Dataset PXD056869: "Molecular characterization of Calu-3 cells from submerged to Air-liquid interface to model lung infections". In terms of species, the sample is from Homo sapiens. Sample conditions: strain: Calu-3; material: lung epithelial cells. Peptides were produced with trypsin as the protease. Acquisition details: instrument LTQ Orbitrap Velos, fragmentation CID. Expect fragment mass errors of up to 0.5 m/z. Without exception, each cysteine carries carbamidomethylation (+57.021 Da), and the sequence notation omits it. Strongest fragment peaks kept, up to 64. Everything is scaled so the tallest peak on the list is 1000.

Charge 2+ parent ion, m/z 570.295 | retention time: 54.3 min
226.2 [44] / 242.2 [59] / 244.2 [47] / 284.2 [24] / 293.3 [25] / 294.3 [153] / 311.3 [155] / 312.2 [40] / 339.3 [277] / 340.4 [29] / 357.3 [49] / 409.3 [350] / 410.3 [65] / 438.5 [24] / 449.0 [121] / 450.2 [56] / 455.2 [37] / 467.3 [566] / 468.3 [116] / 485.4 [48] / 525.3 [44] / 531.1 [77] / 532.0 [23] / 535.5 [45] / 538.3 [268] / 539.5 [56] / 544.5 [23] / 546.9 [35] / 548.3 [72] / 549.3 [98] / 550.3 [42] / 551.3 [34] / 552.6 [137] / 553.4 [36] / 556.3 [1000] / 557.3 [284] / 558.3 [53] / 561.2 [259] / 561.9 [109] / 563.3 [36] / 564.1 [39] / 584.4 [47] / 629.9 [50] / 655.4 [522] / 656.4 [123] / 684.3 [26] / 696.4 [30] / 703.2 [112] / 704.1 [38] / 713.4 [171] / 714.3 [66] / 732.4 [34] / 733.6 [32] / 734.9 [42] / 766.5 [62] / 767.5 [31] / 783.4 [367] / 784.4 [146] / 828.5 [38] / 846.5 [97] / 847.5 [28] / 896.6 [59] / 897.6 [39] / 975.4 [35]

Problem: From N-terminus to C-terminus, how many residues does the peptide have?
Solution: Peptide length = 9 residues.

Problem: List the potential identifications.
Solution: ENIQVFDFK
Conf.: very high

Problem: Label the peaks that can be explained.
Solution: {"y4": 556.3, "b4-H2O": 467.3, "y5": 655.4, "y6": 783.4, "y3": 409.3, "y4 isotope": 557.3, "b3-H2O": 339.3, "y4-H2O": 538.3, "p-H2O²⁺": 561.2, "b6-H2O": 713.4, "y2": 294.3, "y6 isotope": 784.4, "y5 isotope": 656.4, "y7²⁺": 449.0, "b7": 846.5, "y3 isotope": 410.3, "y6-NH3": 766.5, "y7": 896.6, "y4-H2O isotope": 539.5, "b3": 357.3, "b4": 485.4, "b2": 244.2, "b5": 584.4, "b2-H2O": 226.2, "y7 isotope": 897.6, "b7-H2O": 828.5, "b8-H2O": 975.4, "y6-NH3 isotope": 767.5, "b7 isotope": 847.5}